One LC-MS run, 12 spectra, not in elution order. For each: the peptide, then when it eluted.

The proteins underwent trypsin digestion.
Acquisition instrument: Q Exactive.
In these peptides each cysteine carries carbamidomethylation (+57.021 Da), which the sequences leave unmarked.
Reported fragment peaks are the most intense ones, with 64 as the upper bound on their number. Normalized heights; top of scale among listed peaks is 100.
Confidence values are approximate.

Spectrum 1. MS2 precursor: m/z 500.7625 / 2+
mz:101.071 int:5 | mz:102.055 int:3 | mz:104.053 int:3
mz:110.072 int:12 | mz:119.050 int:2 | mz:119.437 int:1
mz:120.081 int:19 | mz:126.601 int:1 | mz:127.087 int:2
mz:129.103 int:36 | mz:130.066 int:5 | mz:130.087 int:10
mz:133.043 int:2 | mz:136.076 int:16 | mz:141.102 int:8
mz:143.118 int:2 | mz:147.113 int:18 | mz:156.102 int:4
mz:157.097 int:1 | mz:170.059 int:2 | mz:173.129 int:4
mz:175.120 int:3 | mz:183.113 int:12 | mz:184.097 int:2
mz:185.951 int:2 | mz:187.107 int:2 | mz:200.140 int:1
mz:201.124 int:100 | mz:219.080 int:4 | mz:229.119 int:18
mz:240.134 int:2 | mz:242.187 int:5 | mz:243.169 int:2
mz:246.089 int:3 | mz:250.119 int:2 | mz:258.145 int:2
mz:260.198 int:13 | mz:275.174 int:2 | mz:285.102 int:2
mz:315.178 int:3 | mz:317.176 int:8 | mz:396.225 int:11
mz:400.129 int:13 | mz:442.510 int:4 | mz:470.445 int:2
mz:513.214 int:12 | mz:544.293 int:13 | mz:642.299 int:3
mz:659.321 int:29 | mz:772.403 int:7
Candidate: DLIDM[+15.9949]HLK
Estimated confidence: 0.98
Alternative assignments: none close
Fragment ions: 104.05 imm M, 110.07 imm H, 129.10 y1-H2O+, 130.09 y1-NH3+, 147.11 y1+, 201.12 a2+, 229.12 b2+, 242.19 y2-H2O+, 243.17 y2-NH3+, 260.20 y2+, 285.10 internal-M[+15.9949]H, 400.13 internal-DM[+15.9949]H, 513.21 internal-IDM[+15.9949]H, 544.29 y4+, 642.30 y5-NH3+, 659.32 y5+, 772.40 y6+
Retention time: 55.6 min

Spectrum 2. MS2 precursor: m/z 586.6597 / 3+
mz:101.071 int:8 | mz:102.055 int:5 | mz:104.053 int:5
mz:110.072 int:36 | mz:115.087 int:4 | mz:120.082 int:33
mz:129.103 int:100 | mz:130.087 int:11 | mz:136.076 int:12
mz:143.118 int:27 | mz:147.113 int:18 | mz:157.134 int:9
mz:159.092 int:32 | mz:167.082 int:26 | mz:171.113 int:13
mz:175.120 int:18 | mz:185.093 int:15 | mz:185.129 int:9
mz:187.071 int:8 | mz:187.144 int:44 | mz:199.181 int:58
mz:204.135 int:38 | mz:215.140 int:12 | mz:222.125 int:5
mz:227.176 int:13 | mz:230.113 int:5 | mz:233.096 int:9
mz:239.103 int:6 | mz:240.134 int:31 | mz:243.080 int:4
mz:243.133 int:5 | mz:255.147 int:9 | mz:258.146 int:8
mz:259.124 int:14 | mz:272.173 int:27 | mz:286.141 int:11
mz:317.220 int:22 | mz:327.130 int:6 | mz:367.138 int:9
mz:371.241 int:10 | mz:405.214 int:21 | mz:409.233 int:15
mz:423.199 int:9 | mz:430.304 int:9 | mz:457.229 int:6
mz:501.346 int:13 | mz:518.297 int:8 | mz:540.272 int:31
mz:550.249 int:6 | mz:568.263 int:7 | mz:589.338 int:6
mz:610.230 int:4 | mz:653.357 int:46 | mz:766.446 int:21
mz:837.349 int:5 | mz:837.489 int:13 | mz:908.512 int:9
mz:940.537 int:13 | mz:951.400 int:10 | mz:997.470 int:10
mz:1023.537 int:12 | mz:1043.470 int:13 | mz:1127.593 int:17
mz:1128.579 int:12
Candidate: LLEKFPNDNWALLGK
Estimated confidence: 0.99
Alternative assignments: none close
Fragment ions: 102.06 imm E, 120.08 imm F, 129.10 y1-H2O+, 130.09 y1-NH3+, 147.11 y1+, 159.09 imm W, 199.18 a2+, 204.14 y2+, 227.18 b2+, 317.22 y3+, 327.13 internal-PND, 405.21 internal-EKF, 430.30 y4+, 501.35 y5+, 518.30 internal-LEKF, 1127.59 y10+
Likely also present: EMTQLHDNIAGLDAAILMHPR, charge 4, m/z 587.30; its peaks: 175.12 y1+, 272.17 y2+, 409.23 y3+, 540.27 y4+, 653.36 y5+, 766.45 y6+, 908.51 y8+
Retention time: 59.4 min

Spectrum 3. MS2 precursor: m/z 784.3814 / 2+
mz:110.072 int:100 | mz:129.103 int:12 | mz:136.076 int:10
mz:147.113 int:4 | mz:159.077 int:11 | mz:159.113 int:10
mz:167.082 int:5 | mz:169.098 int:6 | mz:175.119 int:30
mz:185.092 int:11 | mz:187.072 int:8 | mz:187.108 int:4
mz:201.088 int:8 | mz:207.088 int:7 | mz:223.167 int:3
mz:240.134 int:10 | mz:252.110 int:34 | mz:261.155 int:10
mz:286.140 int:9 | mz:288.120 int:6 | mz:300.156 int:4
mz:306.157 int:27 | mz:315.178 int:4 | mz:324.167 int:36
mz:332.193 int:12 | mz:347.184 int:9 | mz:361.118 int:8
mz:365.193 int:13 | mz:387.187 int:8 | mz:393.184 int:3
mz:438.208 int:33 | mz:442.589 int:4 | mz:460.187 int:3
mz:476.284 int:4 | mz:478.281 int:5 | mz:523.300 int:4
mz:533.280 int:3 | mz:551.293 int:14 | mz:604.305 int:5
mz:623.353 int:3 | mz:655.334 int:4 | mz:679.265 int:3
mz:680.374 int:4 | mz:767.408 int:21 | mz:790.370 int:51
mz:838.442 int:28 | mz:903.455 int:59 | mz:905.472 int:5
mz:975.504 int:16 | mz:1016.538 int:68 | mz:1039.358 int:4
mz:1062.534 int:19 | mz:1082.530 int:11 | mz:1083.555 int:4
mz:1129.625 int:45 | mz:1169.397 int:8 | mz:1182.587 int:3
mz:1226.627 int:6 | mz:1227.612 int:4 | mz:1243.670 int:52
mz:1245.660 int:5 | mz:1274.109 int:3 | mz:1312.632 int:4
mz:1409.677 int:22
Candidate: SAPSYSHASFASISR
Estimated confidence: 0.99
Alternative assignments: none close
Fragment ions: 110.07 imm H, 136.08 imm Y, 159.08 b2+, 175.12 y1+, 604.31 y11-H2O++, 680.37 y6+, 767.41 y7+, 838.44 y8+, 975.50 y9+, 1062.53 y10+, 1312.63 y12+, 1409.68 y13+
Likely also present: SVHNLIIGEQTAER, charge 2, m/z 783.92; its peaks: 187.11 b2+, 324.17 b3+, 438.21 b4+, 551.29 b5+, 790.37 y7+, 903.46 y8+, 1016.54 y9+, 1129.63 y10+, 1243.67 y11+
Retention time: 35.2 min

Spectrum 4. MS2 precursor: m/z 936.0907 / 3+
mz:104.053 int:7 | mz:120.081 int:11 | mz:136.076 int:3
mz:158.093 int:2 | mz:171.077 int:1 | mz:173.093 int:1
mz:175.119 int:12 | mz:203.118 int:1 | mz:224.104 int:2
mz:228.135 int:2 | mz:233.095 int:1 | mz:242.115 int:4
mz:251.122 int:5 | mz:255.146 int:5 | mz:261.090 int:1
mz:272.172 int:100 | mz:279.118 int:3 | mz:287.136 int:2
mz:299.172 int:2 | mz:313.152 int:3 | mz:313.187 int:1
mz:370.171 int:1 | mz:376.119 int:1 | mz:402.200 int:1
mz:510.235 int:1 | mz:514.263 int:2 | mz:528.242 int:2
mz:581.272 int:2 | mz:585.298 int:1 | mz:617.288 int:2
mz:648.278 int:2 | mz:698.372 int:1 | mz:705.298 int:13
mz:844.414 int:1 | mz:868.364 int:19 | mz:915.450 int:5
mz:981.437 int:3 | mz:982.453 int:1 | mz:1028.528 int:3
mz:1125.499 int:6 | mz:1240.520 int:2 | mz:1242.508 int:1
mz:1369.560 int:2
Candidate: ASTAASGAVQAIMFMEDGSIYGTCDPR
Estimated confidence: 0.99
Alternative assignments: none close
Fragment ions: 104.05 imm M, 120.08 imm F, 136.08 imm Y, 158.09 y1-NH3+, 173.09 internal-TA, 175.12 y1+, 228.14 internal-VQ, 233.10 internal-ME-CO, 242.12 b3-H2O+, 251.12 internal-MF-CO, 255.15 y2-NH3+, 261.09 internal-ME, 272.17 y2+, 279.12 internal-MF, 287.14 internal-AASG, 299.17 internal-AVQ, 313.15 b4-H2O+, 313.19 internal-QAI, 370.17 y3-NH3+, 376.12 internal-MED, 402.20 b5+, 528.24 b7-H2O+, 617.29 b8+, 648.28 y5+, 705.30 y6+, 844.41 b10+, 868.36 y7+, 915.45 b11+, 981.44 y8+, 1028.53 b12+, 1125.50 y10+, 1240.52 y11+, 1369.56 y12+
Retention time: 75.0 min

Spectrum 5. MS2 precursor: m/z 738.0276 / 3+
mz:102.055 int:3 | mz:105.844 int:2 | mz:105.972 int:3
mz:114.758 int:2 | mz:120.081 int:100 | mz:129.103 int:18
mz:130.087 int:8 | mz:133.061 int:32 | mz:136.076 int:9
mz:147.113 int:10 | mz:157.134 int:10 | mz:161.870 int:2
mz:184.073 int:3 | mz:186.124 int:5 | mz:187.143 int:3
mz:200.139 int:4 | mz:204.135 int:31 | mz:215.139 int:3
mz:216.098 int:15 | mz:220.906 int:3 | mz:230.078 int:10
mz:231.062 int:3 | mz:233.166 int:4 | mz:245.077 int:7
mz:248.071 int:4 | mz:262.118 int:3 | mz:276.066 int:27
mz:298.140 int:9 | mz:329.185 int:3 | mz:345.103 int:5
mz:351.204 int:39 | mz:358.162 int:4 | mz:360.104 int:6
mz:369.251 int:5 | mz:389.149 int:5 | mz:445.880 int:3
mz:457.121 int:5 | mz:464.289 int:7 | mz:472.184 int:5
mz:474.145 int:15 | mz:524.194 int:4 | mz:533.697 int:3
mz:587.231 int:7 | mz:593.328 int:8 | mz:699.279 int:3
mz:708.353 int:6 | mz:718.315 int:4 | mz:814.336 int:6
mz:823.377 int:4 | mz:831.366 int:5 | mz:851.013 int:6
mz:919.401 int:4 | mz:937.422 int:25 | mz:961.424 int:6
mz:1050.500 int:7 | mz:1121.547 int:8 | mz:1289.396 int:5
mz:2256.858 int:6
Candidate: DCITNIGGFLALNDDELFGK
Estimated confidence: 0.99
Alternative assignments: none close
Fragment ions: 102.06 imm E, 120.08 imm F, 129.10 y1-H2O+, 130.09 y1-NH3+, 147.11 y1+, 186.12 y2-H2O+, 187.14 internal-IT-CO, 204.14 y2+, 215.14 internal-IT, 216.10 internal-TN, 230.08 internal-ND, 231.06 internal-DD, 245.08 internal-DE, 248.07 a2+, 262.12 internal-GGF, 276.07 b2+, 345.10 internal-NDD, 351.20 y3+, 358.16 internal-DEL, 360.10 internal-DDE, 389.15 b3+, 464.29 y4+, 472.18 b4-H2O+, 474.15 internal-NDDE, 593.33 y5+, 708.35 y6+, 814.34 b8-NH3+, 823.38 y7+, 831.37 b8+, 919.40 y8-H2O+, 937.42 y8+, 961.42 b9-NH3+, 1050.50 y9+, 1121.55 y10+
Retention time: 84.2 min

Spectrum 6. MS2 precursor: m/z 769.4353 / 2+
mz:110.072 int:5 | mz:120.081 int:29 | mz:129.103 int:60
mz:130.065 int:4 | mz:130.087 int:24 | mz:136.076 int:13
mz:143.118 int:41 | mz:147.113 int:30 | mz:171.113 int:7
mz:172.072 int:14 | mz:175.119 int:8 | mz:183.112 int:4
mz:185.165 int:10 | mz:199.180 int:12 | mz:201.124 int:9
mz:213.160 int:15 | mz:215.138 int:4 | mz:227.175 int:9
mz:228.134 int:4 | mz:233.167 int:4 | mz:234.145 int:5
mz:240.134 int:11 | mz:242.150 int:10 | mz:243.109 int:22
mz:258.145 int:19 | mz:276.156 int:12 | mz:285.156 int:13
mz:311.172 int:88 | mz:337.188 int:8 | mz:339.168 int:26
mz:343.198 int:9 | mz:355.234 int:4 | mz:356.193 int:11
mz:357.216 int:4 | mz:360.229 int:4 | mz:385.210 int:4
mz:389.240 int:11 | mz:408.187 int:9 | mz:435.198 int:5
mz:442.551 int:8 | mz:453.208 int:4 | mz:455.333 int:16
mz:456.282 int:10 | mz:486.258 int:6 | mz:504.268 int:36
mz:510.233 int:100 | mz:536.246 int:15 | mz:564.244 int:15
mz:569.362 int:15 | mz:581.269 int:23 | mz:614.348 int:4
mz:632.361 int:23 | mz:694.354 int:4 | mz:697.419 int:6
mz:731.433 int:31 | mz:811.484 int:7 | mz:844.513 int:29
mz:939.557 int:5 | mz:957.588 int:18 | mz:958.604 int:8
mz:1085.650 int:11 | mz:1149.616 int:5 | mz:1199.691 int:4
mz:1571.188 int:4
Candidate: [-17.0265]-QGGINGALIVKDIEK
Estimated confidence: 0.99
Alternative assignments: none close
Fragment ions: 129.10 y1-H2O+, 130.09 y1-NH3+, 143.12 internal-GI-CO, 147.11 y1+, 171.11 internal-GI, 172.07 internal-NG, 185.17 internal-IV-CO, 199.18 internal-LI-CO, 213.16 internal-IV, 227.18 internal-LI, 228.13 internal-IN, 242.15 internal-GAL, 243.11 internal-NGA, 258.15 y2-H2O+, 276.16 y2+, 285.16 internal-GIN, 311.17 a4+, 339.17 b4+, 343.20 internal-VKD, 355.23 internal-GALI, 356.19 internal-INGA, 357.22 internal-KDI, 389.24 y3+, 435.20 b5-H2O+, 453.21 b5+, 456.28 internal-IVKD, 486.26 y4-H2O+, 504.27 y4+, 510.23 b6+, 564.24 b7-NH3+, 581.27 b7+, 614.35 y5-H2O+, 632.36 y5+, 694.35 b8+, 731.43 y6+, 844.51 y7+, 957.59 y8+, 1085.65 y10+, 1149.62 b12+, 1199.69 y11+
Retention time: 58.3 min

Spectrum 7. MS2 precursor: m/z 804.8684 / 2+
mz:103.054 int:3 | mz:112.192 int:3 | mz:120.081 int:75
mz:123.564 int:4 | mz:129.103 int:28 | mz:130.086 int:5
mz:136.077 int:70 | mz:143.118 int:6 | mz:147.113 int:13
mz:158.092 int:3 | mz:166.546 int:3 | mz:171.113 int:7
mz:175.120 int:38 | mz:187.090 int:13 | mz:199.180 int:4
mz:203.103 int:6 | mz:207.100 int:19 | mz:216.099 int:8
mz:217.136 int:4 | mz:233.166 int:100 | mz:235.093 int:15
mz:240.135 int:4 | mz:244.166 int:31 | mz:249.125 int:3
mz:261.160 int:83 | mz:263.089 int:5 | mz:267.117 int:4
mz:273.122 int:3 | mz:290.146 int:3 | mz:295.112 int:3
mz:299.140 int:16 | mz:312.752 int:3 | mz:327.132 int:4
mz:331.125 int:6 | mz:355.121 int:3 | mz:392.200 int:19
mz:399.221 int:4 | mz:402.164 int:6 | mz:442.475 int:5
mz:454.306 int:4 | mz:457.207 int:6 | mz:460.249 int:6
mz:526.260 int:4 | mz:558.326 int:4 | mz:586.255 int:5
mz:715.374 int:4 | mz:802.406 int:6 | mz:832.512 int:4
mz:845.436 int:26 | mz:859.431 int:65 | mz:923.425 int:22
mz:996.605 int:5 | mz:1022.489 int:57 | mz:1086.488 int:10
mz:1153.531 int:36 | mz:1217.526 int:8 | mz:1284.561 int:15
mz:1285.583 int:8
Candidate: FIMMYGSTAM[+15.9949]GIDR
Estimated confidence: 0.99
Alternative assignments: none close
Fragment ions: 120.08 imm F, 136.08 imm Y, 143.12 internal-GI-CO, 158.09 y1-NH3+, 171.11 internal-GI, 175.12 y1+, 233.17 a2+, 235.09 internal-MM-CO, 261.16 b2+, 263.09 internal-MM, 267.12 internal-MY-CO, 273.12 y2-NH3+, 290.15 y2+, 295.11 internal-MY, 392.20 b3+, 460.25 y4+, 715.37 y7-CH4SO+, 802.41 y8-CH4SO+, 859.43 y9-CH4SO+, 923.43 y9+, 1022.49 y10-CH4SO+, 1086.49 y10+, 1153.53 y11-CH4SO+, 1217.53 y11+
Retention time: 54.0 min

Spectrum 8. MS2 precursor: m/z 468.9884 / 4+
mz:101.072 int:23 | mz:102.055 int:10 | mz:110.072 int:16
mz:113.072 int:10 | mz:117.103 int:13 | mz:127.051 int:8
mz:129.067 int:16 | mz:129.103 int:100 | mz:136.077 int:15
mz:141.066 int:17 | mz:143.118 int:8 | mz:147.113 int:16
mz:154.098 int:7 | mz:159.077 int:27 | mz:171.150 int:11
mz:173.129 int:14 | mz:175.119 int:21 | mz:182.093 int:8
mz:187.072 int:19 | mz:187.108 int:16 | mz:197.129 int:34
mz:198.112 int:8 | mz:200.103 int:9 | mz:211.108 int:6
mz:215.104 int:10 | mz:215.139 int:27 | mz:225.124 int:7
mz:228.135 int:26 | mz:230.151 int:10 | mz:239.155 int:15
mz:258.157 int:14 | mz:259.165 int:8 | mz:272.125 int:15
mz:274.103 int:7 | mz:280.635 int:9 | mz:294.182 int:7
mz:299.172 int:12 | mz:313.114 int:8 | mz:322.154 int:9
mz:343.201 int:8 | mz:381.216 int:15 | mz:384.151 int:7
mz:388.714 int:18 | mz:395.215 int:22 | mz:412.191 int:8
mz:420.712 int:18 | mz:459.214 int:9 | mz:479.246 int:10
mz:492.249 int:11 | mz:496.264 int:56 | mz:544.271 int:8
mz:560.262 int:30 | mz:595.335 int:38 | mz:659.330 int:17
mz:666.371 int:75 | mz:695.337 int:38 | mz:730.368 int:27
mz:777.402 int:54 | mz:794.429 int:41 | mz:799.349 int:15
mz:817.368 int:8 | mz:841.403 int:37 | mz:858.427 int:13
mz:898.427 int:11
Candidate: TKGEAGTGDVVQAVTHM[+15.9949]R
Estimated confidence: 0.99
Alternative assignments: none close
Fragment ions: 101.07 imm Q, 102.06 imm E, 110.07 imm H, 175.12 y1+, 230.15 b2+, 258.16 y2-CH4SO+, 272.13 y4-NH3++, 274.10 internal-TGD, 280.64 y4++, 299.17 internal-VQA, 322.15 y2+, 395.22 y3-CH4SO+, 420.71 y7-H2O++, 459.21 y3+, 479.25 y8++, 496.26 y4-CH4SO+, 544.27 b6+, 560.26 y4+, 595.34 y5-CH4SO+, 659.33 y5+, 666.37 y6-CH4SO+, 730.37 y6+, 794.43 y7-CH4SO+, 817.37 b9+, 841.40 y7-NH3+, 858.43 y7+, 898.43 b10-H2O+
Retention time: 32.0 min

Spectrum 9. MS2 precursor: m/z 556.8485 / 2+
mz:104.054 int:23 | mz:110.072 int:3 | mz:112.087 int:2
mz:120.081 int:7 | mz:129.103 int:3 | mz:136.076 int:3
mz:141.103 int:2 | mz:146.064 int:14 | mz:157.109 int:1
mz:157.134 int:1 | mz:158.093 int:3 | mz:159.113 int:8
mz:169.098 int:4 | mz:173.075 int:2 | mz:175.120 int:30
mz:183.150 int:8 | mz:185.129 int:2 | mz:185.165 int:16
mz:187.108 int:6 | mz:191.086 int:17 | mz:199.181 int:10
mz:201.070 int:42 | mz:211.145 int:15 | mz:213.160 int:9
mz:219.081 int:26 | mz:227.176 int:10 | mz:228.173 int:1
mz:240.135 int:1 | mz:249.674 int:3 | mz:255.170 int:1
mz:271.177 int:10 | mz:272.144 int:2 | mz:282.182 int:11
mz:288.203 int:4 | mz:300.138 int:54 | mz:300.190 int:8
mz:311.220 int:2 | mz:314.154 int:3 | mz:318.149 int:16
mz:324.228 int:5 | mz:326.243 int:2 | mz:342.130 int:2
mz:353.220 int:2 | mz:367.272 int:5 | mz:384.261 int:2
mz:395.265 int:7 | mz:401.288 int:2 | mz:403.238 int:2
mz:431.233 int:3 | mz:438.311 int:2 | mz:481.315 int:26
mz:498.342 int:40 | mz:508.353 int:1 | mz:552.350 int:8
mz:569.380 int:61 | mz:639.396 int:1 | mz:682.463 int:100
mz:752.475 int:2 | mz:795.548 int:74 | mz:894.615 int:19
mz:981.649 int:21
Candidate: MSVILAPLIR
Estimated confidence: 0.99
Alternative assignments: none close
Fragment ions: 104.05 imm M, 112.09 imm R-NH3, 141.10 internal-AP-CO, 157.11 y1-H2O+, 157.13 internal-LA-CO, 158.09 y1-NH3+, 159.11 internal-SV-CO, 169.10 internal-AP, 175.12 y1+, 183.15 internal-PL-CO, 185.13 internal-LA, 185.17 internal-VI-CO, 187.11 internal-SV, 191.09 a2+, 199.18 internal-IL-CO, 201.07 b2-H2O+, 211.15 internal-PL, 213.16 internal-VI, 219.08 b2+, 227.18 internal-IL, 271.18 y2-NH3+, 282.18 internal-LAP, 288.20 y2+, 300.14 b3-H2O+, 300.19 internal-SVI, 318.15 b3+, 324.23 internal-PLI, 326.24 internal-VIL, 384.26 y3-NH3+, 395.27 internal-ILAP, 401.29 y3+, 403.24 a4+, 431.23 b4+, 481.32 y4-NH3+, 498.34 y4+, 552.35 y5-NH3+, 569.38 y5+, 682.46 y6+, 795.55 y7+, 894.62 y8+, 981.65 y9+
Retention time: 63.1 min

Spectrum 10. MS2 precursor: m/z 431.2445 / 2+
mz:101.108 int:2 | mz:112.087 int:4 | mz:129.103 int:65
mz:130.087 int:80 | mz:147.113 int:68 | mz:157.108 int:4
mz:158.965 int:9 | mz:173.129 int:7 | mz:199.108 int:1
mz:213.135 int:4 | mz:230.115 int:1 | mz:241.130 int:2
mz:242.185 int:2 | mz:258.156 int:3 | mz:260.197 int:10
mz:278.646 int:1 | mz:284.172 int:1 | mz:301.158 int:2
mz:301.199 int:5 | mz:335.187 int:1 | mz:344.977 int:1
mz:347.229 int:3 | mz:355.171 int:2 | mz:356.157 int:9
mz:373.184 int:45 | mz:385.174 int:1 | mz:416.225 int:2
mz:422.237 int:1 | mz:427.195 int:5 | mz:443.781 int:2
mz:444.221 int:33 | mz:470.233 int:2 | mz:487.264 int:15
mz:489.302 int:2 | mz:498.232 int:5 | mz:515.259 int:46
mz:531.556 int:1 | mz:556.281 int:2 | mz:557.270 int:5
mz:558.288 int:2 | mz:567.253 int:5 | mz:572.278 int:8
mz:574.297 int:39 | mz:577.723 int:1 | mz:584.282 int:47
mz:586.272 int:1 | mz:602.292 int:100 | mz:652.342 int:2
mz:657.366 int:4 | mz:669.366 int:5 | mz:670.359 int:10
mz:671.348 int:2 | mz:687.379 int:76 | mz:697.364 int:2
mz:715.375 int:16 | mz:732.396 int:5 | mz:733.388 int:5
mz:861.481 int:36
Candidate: RTDAASLK
Estimated confidence: 0.99
Alternative assignments: none close
Fragment ions: 101.11 imm K, 112.09 imm R-NH3, 129.10 y1-H2O+, 130.09 y1-NH3+, 147.11 y1+, 230.12 internal-AAS, 241.13 b2-NH3+, 242.19 y2-H2O+, 258.16 b2+, 260.20 y2+, 347.23 y3+, 355.17 b3-H2O+, 356.16 b3-NH3+, 373.18 b3+, 416.23 a4+, 422.24 p-H2O++, 427.20 b4-NH3+, 444.22 b4+, 487.26 a5+, 489.30 y5+, 498.23 b5-NH3+, 515.26 b5+, 574.30 a6+, 584.28 b6-H2O+, 602.29 b6+, 687.38 a7+, 697.36 b7-H2O+, 715.38 b7+, 861.48 p+
Retention time: 14.6 min

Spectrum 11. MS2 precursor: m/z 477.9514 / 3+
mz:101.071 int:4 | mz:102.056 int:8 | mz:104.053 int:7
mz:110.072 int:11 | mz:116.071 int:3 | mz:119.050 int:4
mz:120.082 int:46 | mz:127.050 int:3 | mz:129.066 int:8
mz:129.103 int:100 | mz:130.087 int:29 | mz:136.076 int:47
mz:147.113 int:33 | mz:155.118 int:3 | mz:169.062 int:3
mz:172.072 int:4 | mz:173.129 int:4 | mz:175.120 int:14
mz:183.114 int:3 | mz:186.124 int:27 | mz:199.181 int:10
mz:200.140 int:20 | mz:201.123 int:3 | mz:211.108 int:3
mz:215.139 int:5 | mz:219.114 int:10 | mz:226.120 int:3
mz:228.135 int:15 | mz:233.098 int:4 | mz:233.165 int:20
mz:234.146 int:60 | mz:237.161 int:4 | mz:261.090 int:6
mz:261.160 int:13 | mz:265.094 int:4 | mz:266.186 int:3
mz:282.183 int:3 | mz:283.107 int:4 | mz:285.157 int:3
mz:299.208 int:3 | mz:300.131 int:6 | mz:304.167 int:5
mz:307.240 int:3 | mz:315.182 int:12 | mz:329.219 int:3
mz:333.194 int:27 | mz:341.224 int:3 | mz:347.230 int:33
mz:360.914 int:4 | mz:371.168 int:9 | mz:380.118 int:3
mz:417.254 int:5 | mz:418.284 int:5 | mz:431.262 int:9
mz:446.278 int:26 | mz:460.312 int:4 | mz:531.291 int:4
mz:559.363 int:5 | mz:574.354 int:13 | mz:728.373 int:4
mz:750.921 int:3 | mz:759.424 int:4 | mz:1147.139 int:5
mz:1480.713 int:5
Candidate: GKFILNGQNIISK
Estimated confidence: 0.99
Alternative assignments: none close
Fragment ions: 101.07 imm Q, 120.08 imm F, 129.10 y1-H2O+, 130.09 y1-NH3+, 147.11 y1+, 172.07 internal-NG, 173.13 internal-IS-CO, 183.11 internal-IS-H2O, 186.12 b2+, 200.14 internal-LN-CO, 201.12 internal-IS, 228.14 internal-LN, 233.17 internal-FI-CO, 234.15 y2+, 261.16 internal-FI, 285.16 internal-LNG, 300.13 internal-NGQ, 315.18 b3-H2O+, 329.22 y3-H2O+, 333.19 b3+, 347.23 y3+, 418.28 a4+, 446.28 b4+, 460.31 y4+, 559.36 b5+, 574.35 y5+
Retention time: 43.2 min

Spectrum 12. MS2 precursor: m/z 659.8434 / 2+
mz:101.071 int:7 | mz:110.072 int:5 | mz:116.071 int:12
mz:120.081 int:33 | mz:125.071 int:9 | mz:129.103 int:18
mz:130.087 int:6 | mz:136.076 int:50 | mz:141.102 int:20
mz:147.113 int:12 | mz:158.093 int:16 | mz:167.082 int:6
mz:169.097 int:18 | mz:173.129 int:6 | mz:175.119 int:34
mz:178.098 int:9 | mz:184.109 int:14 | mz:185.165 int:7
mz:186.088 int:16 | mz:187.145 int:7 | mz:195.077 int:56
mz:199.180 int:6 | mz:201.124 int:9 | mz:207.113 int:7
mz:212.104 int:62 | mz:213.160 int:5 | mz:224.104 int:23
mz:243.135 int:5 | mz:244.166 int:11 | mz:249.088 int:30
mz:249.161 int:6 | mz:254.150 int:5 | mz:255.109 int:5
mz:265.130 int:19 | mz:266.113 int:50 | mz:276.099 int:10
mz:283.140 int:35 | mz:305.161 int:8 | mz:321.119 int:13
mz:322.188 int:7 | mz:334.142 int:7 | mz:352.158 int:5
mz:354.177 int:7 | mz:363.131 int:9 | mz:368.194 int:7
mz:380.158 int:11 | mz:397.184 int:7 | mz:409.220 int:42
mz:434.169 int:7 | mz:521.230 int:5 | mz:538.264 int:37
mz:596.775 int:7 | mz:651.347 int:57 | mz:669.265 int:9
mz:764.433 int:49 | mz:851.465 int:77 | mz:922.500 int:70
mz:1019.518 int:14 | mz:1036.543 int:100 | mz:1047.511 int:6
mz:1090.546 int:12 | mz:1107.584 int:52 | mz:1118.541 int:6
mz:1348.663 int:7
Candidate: NPANASLIESFR
Estimated confidence: 0.99
Alternative assignments: none close
Fragment ions: 120.08 imm F, 141.10 internal-PA-CO, 158.09 y1-NH3+, 169.10 internal-PA, 173.13 internal-SL-CO, 175.12 y1+, 184.11 a2+, 186.09 internal-AN, 195.08 b2-NH3+, 201.12 internal-SL, 212.10 b2+, 243.14 internal-IE, 265.13 b3-H2O+, 266.11 b3-NH3+, 283.14 b3+, 305.16 y2-NH3+, 322.19 y2+, 354.18 internal-PANA, 380.16 b4-NH3+, 397.18 b4+, 409.22 y3+, 538.26 y4+, 651.35 y5+, 764.43 y6+, 851.47 y7+, 922.50 y8+, 1019.52 y9-NH3+, 1036.54 y9+, 1090.55 y10-NH3+, 1107.58 y10+
Retention time: 49.5 min